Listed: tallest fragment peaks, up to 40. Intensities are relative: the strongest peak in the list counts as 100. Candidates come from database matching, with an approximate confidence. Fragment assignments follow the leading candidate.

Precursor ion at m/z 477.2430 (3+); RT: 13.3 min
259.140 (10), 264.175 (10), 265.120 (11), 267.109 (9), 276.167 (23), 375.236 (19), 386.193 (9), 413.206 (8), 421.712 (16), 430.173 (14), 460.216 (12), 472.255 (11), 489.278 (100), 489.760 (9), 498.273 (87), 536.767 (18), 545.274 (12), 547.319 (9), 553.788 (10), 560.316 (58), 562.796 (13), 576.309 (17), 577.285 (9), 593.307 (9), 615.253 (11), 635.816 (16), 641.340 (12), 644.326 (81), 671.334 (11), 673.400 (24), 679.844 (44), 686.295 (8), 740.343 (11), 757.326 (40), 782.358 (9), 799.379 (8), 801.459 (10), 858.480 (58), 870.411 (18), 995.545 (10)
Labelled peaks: 276.167 [y(2)]; 375.236 [y(3)]; 489.278 [y(4)]; 560.316 [y(5)]; 673.400 [y(6)]; 801.459 [y(7)]; 858.480 [y(8)]; 995.545 [y(9)]; 498.273 [y(9)++]; 562.796 [y(10)++]; 644.326 [y(11)++]; 679.844 [y(12)++]; 757.326 [b(7)]; 870.411 [b(8)]; 259.140 [y(2)-NH3]; 472.255 [y(4)-NH3]; 489.760 [y(9)-NH3++]; 553.788 [y(10)-H2O++]; 635.816 [y(11)-NH3++]; 671.334 [y(12)-NH3++]; 267.109 [internal EH]; 430.173 [internal YEH]
Assignment: AAYEHGQLANVTR
Chance of being right: 99%
Modified residues: none | Monoisotopic mass: 1428.7110 Da | Intensity explained: 77% | Bonds covered: 11 of 12 | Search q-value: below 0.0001 | From protein: DNA 3'-5' helicase (MXAN_1992, Q1DAU6) | Species: Myxococcus xanthus | Neutral mass: 1428.707 Da | Residues whose order the peaks leave open: T12-R13

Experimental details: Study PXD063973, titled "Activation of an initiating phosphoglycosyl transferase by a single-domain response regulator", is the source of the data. Source species: Myxococcus xanthus DK 1622. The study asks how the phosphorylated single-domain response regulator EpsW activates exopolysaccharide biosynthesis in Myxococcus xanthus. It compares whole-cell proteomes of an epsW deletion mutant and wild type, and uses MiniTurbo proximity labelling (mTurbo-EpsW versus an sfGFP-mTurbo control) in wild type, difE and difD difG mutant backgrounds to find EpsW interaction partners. Experimental condition: strain: DK1622 background; material: cells. Digestion: trypsin. Which instrument and fragmentation? Orbitrap Exploris 480 and HCD.